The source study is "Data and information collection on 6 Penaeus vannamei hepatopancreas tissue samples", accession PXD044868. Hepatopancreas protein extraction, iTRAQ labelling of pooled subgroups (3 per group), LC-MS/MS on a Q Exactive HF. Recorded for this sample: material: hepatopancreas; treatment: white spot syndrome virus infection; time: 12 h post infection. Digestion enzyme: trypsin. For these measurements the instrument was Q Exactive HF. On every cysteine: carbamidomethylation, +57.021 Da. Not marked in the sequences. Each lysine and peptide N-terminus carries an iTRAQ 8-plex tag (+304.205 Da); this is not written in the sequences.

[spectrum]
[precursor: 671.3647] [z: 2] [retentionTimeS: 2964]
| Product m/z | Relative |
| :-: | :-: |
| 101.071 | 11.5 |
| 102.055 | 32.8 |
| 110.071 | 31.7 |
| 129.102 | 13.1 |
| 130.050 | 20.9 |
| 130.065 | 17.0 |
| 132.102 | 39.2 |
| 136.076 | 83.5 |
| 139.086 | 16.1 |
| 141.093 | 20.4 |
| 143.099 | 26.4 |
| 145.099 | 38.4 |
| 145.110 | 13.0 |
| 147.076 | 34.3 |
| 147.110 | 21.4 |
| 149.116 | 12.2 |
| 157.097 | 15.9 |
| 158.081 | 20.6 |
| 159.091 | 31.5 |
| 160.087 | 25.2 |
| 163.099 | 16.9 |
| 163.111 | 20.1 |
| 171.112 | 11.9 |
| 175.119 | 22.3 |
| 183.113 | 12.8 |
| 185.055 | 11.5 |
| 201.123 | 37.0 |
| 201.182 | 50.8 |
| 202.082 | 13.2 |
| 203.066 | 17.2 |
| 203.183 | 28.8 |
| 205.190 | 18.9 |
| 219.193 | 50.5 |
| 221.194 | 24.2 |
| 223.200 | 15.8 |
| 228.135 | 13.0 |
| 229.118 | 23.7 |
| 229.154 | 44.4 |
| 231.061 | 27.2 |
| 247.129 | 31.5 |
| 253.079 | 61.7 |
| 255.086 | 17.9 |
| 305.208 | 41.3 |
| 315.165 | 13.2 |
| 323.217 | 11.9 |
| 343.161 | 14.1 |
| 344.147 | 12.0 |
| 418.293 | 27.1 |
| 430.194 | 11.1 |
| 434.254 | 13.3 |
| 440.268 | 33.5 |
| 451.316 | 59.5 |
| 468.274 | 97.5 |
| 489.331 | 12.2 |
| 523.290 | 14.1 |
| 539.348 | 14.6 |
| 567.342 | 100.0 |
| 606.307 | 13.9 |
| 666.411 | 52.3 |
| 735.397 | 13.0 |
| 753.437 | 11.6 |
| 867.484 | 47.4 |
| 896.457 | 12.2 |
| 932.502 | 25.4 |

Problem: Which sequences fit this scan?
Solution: YVVSGGLDDL, firm

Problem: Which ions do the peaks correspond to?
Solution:
m/z 567.342: b2
m/z 468.274: b1
m/z 136.076: Y immonium
m/z 666.411: b3
m/z 867.484: b6
m/z 132.102: y1
m/z 247.129: y2
m/z 229.118: y2-H2O
m/z 539.348: a2
m/z 343.161: internal GGLD
m/z 202.082: internal SGG
m/z 315.165: internal SGGL
m/z 228.135: internal GGL
m/z 344.147: y3-H2O
m/z 753.437: b4

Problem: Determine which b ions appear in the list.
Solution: b1, b2, b3, b4 and b6.

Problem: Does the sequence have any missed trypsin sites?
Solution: Missed sites: 0.

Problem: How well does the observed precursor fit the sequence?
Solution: Taking 671.3638 as the calculated m/z, the error equals +1.3 ppm.

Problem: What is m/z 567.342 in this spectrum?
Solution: m/z 567.342 represents b2, namely the first 2 residues (YV), charge 1+.